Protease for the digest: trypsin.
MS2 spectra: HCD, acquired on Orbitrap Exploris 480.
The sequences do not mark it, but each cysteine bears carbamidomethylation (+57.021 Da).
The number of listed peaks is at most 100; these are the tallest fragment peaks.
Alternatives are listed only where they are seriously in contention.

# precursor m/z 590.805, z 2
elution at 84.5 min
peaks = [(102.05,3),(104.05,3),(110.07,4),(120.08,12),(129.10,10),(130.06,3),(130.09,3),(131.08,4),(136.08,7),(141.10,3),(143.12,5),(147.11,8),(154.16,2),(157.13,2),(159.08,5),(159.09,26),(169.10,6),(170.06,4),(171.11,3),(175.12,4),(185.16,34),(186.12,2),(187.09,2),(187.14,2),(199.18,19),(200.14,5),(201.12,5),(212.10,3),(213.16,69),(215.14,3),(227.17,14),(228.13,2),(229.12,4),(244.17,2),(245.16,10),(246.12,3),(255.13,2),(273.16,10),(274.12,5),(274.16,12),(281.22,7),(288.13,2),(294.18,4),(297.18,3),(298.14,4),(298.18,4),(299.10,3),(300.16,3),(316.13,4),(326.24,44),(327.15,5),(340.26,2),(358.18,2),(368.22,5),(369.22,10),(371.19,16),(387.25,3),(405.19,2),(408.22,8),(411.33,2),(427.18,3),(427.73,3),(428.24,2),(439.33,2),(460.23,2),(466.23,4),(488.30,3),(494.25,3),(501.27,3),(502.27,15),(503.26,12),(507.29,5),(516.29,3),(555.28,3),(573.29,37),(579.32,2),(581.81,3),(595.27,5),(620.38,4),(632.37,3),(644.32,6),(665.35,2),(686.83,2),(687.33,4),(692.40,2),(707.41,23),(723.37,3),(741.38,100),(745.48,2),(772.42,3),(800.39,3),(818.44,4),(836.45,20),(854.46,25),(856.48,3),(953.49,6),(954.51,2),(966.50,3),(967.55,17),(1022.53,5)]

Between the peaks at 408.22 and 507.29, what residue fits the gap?
That is a gap of 99.07, so it matches valine (V) (residue mass 99.07).

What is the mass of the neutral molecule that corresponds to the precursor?
1179.595 Da. Working: subtract the proton mass 1.00728 from the m/z, then multiply by 2.

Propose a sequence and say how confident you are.
1) ASWESLVNFK (prob. 0.99)

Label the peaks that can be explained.
102.05  imm(E)
120.08  imm(F)
129.10  y1-H2O
130.09  y1-NH3
131.08  a2
147.11  y1
159.08  b2
159.09  imm(W)
294.18  y2
327.15  b3-H2O
408.22  y3
503.26  y8-NH3^2+
507.29  y4
555.28  y9^2+
620.38  y5
707.41  y6
818.44  y7-H2O
836.45  y7
1022.53  y8
Likely interfering peptide: VLILPAPAEEK (2+), giving b2 213.16, b3 326.24, y3 405.19, b4 439.33, y5 573.29, y6 644.32, y7 741.38, y8 854.46, y9 967.55